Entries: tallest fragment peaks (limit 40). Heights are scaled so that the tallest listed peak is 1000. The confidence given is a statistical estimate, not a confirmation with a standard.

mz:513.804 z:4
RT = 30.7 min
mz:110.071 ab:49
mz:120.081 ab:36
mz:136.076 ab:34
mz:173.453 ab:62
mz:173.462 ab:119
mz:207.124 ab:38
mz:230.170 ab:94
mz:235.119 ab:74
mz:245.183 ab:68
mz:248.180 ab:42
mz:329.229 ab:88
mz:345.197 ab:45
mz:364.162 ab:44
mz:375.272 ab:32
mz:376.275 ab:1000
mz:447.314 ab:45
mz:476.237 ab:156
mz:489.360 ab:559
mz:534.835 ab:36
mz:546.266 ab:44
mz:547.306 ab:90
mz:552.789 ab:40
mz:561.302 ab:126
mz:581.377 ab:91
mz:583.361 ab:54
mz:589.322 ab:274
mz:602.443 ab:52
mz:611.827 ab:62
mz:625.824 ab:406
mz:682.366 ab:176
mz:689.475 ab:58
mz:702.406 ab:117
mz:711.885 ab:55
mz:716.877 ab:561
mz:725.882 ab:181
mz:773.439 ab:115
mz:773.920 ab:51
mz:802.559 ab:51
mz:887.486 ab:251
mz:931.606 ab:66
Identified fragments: 376.275 = y1 +K(+229.16); 489.360 = y2 +L; 245.183 = y2(2+); 602.443 = y3 +L; 689.475 = y4 +S; 802.559 = y5 +L; 931.606 = y6 +E; 534.835 = y7(2+) +H; 583.361 = y8(2+) +P; 345.197 = b1 +(+229.16)-D; 476.237 = b2 +M; 589.322 = b3 +L; 702.406 = b4 +L; 773.439 = b5 +A; 887.486 = b6 +N; 561.302 = b8(2+) +PH; 625.824 = b9(2+) +E; 682.366 = b10(2+) +L; 725.882 = b11(2+) +S; 552.789 = b8-17(2+); 716.877 = b11-18(2+); 207.124 = PH-28 internal; 235.119 = PH internal; 364.162 = PHE internal; 110.071 = Imm-H; 230.170 = tag ion
Candidate: (+229.16)-DMLLANPHELSLLK(+229.16)
How sure: firm, 99%
Alternative assignments: none
Theoretical neutral mass: 2051.1855 Da
Matched intensity: 85%
Bonds covered: 13 of 13
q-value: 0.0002
Protein's organism: Homo sapiens
Observed mass: 2051.187 Da
Residues whose order the peaks leave open: none

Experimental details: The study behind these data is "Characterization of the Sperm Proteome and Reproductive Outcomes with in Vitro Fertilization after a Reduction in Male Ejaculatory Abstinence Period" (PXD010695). Organism(s): Homo sapiens. The sample was digested using trypsin. Recorded with HCD fragmentation (instrument: Orbitrap Fusion).